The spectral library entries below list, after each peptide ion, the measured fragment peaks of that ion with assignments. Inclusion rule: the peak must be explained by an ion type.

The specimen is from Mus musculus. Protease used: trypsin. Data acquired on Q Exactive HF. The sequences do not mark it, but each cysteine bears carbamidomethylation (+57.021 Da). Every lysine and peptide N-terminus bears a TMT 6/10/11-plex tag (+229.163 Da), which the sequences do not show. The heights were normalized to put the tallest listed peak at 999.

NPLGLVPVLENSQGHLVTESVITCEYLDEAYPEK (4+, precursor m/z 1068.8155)
110.072 87 Imm-H
133.043 42 Imm-C(cam)
136.076 146 Imm-Y
197.129 45 internal-VP
229.119 39 internal-LD
230.171 224 whole tag
245.077 56 internal-DE
262.086 102 internal-TC
290.081 94 internal-CE
301.690 38 y3++
316.114 42 internal-DEA
344.213 187 b1
376.276 339 y1
391.129 83 internal-TCE
453.144 79 internal-CEY
505.319 90 y2
554.351 57 b3
602.372 999 y3
611.373 128 b4
696.461 41 a5
724.457 293 b5
765.436 282 y4
823.526 445 b6
836.474 91 y5
892.998 121 b15++
949.541 96 b16++
950.042 127 b16++ M+1
965.516 38 y6
999.074 132 b17++
1019.649 49 b8
1080.543 63 y7
1148.631 114 b20-H2O++
1157.636 45 b20++
1198.165 56 b21-H2O++
1198.668 97 b21-NH3++
Reliability: 0.99

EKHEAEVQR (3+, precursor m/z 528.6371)
110.072 265 Imm-H
112.087 226 Imm-R-NH3
158.093 236 y1-NH3
175.119 966 y1
230.170 999 whole tag
286.151 177 y2-NH3
303.178 321 y2
331.218 246 a1
359.214 256 b1
402.247 307 y3
427.270 292 b3++
491.791 367 b4++
591.830 677 b6++
602.327 402 y5
731.369 200 y6
868.427 229 y7
Reliability: 0.99

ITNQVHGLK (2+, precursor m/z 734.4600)
110.072 123 Imm-H
195.088 35 internal-HG
230.171 999 whole tag
315.260 196 a1
343.255 208 b1
344.157 46 internal-TNQ
376.276 294 y1
444.302 95 b2
489.361 102 y2
530.351 32 a3
546.382 428 y3
558.345 151 b3
658.410 159 a4
683.441 373 y4
686.405 428 b4
757.478 93 a5
782.511 90 y5
785.474 212 b5
894.539 58 a6
922.533 97 b6
979.554 70 b7
1024.611 47 y7
1092.633 30 b8
1125.662 77 y8
Reliability: 0.99

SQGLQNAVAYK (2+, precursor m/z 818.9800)
136.076 136 Imm-Y
230.171 999 whole tag
289.208 99 a1
299.173 41 internal-QGL
317.203 301 b1
376.276 404 y1
417.266 103 a2
445.262 247 b2
502.283 307 b3
539.340 346 y2
587.373 236 a4
610.378 384 y3
615.367 238 b4
709.448 150 y4
715.430 62 a5
743.427 238 b5
780.483 72 y5
810.462 62 parent-NH3++
829.474 54 a6
857.470 334 b6
894.527 118 y6
900.512 86 a7
928.507 332 b7
999.579 51 a8
1022.582 55 y7
1027.577 227 b8
1098.614 86 b9
Reliability: 0.99

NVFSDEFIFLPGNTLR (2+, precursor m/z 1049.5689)
102.056 53 Imm-E
120.081 306 Imm-F
155.082 68 internal-PG
158.093 54 y1-NH3
175.119 273 y1
230.171 999 whole tag
269.125 84 internal-PGN
316.219 111 a1
344.214 498 b1
408.228 122 internal-FIF
415.287 224 a2
443.283 201 b2
590.355 79 b3
640.343 84 y6-NH3
657.370 156 y6
792.410 166 b5
917.529 51 y8
921.454 167 b6
1068.525 131 b7
1181.612 62 b8
1306.717 84 y11
Reliability: 0.99